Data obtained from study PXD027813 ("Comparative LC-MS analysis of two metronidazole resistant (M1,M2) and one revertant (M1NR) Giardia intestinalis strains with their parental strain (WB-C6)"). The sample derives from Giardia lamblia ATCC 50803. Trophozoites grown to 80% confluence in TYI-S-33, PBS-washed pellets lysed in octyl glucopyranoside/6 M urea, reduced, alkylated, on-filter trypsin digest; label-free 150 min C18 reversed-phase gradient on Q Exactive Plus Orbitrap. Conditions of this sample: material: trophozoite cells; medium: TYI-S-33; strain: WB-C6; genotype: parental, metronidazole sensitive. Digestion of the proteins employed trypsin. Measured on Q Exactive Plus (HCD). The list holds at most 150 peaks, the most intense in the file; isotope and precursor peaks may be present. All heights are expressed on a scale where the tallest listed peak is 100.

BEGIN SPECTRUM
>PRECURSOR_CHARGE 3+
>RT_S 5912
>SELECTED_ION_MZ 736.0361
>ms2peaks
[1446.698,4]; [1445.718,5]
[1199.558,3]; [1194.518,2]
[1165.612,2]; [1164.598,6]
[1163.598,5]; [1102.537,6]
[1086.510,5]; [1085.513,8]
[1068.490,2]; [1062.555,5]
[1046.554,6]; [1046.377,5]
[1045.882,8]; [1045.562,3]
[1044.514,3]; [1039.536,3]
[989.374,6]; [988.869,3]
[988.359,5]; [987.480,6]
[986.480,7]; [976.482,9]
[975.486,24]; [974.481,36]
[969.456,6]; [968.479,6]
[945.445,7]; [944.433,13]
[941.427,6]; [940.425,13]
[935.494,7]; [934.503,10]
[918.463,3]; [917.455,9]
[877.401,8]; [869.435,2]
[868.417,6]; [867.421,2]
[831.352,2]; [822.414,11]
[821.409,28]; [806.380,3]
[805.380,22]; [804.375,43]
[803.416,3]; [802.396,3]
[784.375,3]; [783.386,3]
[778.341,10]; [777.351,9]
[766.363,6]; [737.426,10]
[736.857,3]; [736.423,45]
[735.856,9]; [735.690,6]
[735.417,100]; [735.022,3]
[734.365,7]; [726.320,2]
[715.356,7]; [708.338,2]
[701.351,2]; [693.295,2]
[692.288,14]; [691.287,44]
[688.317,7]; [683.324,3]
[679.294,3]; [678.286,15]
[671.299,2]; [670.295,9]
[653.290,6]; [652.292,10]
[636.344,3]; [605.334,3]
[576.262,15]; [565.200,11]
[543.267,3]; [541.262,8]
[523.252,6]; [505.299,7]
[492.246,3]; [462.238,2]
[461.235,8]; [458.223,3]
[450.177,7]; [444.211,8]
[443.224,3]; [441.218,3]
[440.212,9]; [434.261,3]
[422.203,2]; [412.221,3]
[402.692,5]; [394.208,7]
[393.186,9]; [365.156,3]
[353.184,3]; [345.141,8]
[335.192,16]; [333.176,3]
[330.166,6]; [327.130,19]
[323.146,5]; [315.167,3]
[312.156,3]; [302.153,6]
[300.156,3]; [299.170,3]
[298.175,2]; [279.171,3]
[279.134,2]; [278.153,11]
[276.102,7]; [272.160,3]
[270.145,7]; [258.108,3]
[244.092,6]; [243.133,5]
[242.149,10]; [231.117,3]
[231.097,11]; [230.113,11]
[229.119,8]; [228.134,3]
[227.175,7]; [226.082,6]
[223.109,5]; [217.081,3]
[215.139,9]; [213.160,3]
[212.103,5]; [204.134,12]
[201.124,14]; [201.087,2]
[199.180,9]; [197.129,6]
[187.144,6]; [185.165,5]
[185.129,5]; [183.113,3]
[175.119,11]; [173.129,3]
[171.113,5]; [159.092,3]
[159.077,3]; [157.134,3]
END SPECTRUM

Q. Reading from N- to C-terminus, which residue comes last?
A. That is lysine (K).

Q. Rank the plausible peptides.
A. LSSLQADNDVTQISELVDMK (confidence 0.99)

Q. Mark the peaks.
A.
173.129 → a2
183.113 → b2-H2O
201.124 → b2
270.145 → b3-H2O
278.153 → y2
312.156 → int ISE-H2O
330.166 → int ISE
393.186 → y3
402.692 → y7-NH3²⁺
444.211 → int DVTQ
458.223 → int QISE
492.246 → y4
605.334 → y5
715.356 → b7
734.365 → y6
804.375 → y7-NH3
805.380 → y7-NH3 iso1
806.380 → y7-NH3 iso2
821.409 → y7
822.414 → y7 iso1
917.455 → y8-NH3
918.463 → y8-NH3 iso1
934.503 → y8
944.433 → b9
1062.555 → y9
1163.598 → y10
1164.598 → y10 iso1

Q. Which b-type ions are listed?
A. b2, b7 and b9.

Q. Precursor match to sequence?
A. The calculated m/z equals 736.0351; accordingly, the error equals +1.4 ppm.